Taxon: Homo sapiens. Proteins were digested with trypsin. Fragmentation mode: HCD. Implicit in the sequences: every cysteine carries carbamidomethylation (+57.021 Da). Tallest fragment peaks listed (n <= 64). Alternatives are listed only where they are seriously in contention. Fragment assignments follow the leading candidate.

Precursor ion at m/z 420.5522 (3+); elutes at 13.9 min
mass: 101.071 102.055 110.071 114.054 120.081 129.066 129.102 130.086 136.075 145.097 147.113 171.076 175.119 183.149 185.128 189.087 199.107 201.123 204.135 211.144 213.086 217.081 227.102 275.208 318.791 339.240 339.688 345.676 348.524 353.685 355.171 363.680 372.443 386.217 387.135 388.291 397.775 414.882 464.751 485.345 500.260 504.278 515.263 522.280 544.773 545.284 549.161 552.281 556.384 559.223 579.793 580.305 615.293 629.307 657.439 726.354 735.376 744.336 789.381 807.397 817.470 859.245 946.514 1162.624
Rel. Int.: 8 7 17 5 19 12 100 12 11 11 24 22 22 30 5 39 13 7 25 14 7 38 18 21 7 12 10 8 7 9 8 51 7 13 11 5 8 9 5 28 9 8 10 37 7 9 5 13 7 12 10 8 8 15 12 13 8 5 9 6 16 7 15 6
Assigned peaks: y1 147.11 | y2 275.21 | y3 388.29 | y4 485.35 | y5 556.38 | y6 657.44 | y7 817.47 | y8 946.51 | y9++ 522.28 | y9+++ 348.52 | y10++ 579.79 | b2 217.08 | y1-H2O 129.10 | y1-NH3 130.09 | y8-H2O++ 464.75 | a2 189.09 | int(PIK) 339.24 | int(PEC) 387.14 | imm. E 102.06
Call: TDPECTAPIKK [90%]
Modified residues: only the fixed ones
Molecular formula: C53H90N14O19S
Mass error: +9.5 ppm
Protein match: Cap-specific mRNA (nucleoside-2'-O-)-methyltransferase 1 (CMTR1, Q8N1G2)
Protein positions: 5-15
Species: Homo sapiens
Measured neutral mass: 1258.635 Da
Order not shown by the fragments: none